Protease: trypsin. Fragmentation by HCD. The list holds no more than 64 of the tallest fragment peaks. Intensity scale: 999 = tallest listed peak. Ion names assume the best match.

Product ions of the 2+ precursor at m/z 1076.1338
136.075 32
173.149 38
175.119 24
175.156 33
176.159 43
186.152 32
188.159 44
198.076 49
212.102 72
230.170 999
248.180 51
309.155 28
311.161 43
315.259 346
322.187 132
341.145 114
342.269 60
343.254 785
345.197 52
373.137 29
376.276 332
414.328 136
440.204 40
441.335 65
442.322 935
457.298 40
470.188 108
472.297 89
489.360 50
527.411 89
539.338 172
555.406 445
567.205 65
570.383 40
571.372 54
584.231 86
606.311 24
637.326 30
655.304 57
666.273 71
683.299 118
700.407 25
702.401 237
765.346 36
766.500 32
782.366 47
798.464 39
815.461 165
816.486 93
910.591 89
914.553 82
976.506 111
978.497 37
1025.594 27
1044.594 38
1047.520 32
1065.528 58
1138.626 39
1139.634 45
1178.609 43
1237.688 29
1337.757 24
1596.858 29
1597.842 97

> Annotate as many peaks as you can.
376.276 [y1] | 539.338 [y2] | 702.401 [y3] | 914.553 [y5] | 1596.858 [y11] | 343.254 [b1] | 442.322 [b2] | 555.406 [b3] | 766.500 [b5] | 1138.626 [b8] | 1237.688 [b9] | 798.464 [y4-NH3] | 315.259 [a1] | 414.328 [a2] | 527.411 [a3] | 212.102 [internal PN] | 341.145 [internal PNE] | 373.137 [internal NEE] | 470.188 [internal PNEE] | 584.231 [internal PNEEN] | 683.299 [internal PNEENV] | 136.075 [Y immonium] | 230.170 [cleaved tag] | 1139.634 [b8 iso1]

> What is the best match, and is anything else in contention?
  [+229.1629]-IVIPNEENVVIYYK[+229.1629]	strong, 90%

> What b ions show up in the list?
b1, b2, b3, b5, b8 and b9.

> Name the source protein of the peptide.
Exosome RNA helicase MTR4 (Mtrex, Q9CZU3, Mus musculus), residues 613 to 626; it is shared, with other genes numbering 1.

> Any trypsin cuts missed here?
Missed cleavages: none.

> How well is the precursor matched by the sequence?
Compared with the calculated m/z (1076.1269), the error amounts to +6.4 ppm.